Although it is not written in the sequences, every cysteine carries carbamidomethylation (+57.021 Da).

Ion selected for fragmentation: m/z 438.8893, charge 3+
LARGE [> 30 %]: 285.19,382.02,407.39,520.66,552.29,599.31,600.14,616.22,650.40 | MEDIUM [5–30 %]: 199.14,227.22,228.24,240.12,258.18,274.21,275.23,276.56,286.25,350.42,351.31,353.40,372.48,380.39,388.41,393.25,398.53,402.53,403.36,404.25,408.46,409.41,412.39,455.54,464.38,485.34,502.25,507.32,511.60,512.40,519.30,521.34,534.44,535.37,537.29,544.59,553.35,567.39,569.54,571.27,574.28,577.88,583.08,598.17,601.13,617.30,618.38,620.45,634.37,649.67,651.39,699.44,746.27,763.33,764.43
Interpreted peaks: 552.29 y4, 699.44 y5, 350.42 y5(2+), 407.39 y6(2+), 464.38 y7(2+), 520.66 y8(2+), 577.88 y9(2+), 502.25 b4, 616.22 b5, 763.33 b6, 382.02 b6(2+), 553.35 y4 iso1, 617.30 b5 iso1
Putative IDs:
1) CNINNFIFHK[Label:13C(6)15N(2)], 99%
Modified residues: a heavy SILAC label on K10
Monoisotopic mass: 1313.6430 Da
Precursor mass error: +2.3 ppm
Matched intensity: 31%
Source protein: Protein kinase C delta type (PRKCD, Q05655)
Position in protein: 344-353

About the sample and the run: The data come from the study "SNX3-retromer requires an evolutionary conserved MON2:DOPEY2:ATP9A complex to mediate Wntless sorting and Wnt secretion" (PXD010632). Source species: Homo sapiens. Sample conditions: strain: RPE-1; material: cell lysate; extract: GFP nanotrap immunoprecipitation; silac channels: GFP (light), GFP-SNX3 (medium), GFP-SNX12 (heavy). The protein sample was treated with trypsin for digestion. Instrument: LTQ Orbitrap Velos; fragmentation: CID. Fragment m/z values are accurate only to about 0.5.